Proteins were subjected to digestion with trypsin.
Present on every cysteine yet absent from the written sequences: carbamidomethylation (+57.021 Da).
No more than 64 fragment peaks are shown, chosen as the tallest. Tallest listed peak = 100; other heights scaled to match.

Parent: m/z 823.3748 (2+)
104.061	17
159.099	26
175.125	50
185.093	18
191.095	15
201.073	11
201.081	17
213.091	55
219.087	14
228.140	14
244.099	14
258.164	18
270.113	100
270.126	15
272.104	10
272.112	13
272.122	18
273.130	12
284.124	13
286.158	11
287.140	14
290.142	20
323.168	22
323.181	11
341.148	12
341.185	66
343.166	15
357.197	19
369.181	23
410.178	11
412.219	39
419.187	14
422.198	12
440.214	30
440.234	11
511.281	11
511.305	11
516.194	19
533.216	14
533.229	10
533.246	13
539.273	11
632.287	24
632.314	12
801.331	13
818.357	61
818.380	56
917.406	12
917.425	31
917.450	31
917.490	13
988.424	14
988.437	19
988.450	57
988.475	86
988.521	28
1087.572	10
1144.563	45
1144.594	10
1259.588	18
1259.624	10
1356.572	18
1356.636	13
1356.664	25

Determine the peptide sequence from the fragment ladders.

Precursor (2+) at m/z 823.3748: neutral mass 1644.735 Da.

y series | from C-terminus | start H2O + H+ (19.018):
y1 175.125: +156.107 = R
y2 290.142: +115.017 = D
y3 419.187: +129.045 = E
y4 533.229: +114.042 = N
y5 632.287: +99.058 = V
y6 818.380: +186.093 = W
y7 917.450: +99.070 = V
y8 988.475: +71.025 = A
y? 1144.563: +156.088 = perhaps R, or G + V (order unknown)
y? 1259.588: +115.025 = D
The whole peptide (MH+) lies 386.15 above the last y ion, matching a stretch that the mass alone does not identify

Take a proton (1.007) as the start and read the b series from the N-terminus:
b2 219.087: +218.080 = perhaps A + M(+15.99), or M + S (order unknown)
b? 1356.636: +1137.549 = a stretch that the mass alone does not identify
Remainder from the last b ion to MH+ minus water: 271.10 = a stretch that the mass alone does not identify

Given the precursor mass, the b ion at 219.087 and the y ion at 1259.588 break bonds that are 168.07 apart: perhaps A + P (order unknown)

The steps fix [218.080 Da][168.07 Da]D[156.088 Da]AVWVNEDR, where a mass stands for residues that they leave open.

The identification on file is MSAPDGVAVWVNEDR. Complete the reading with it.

MS accounts for the 218.080 gap (calc. 218.073).
AP accounts for the 168.07 gap (calc. 168.090).
GV accounts for the 156.088 gap (calc. 156.090).
The peptide's calculated mass is 1644.757 Da.

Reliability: 99%
Fragment assignments: 175.125 -> y_1 | 201.073 -> b_2-H2O | 219.087 -> b_2 | 272.104 -> b_3-H2O | 272.122 -> int. DGV | 273.130 -> y_2-NH3 | 284.124 -> int. APD | 290.142 -> y_2 | 341.148 -> int. APDG | 343.166 -> int. VNE | 357.197 -> int. AVW | 369.181 -> int. PDGV | 419.187 -> y_3 | 440.214 -> int. PDGVA | 516.194 -> y_4-NH3 | 533.229 -> y_4 | 539.273 -> int. PDGVAV | 632.287 -> y_5 | 801.331 -> y_6-NH3 | 818.380 -> y_6 | 917.450 -> y_7 | 988.475 -> y_8 | 1087.572 -> y_9 | 1144.563 -> y_10 | 1259.588 -> y_11 | 1356.636 -> b_13 | 1356.664 -> y_12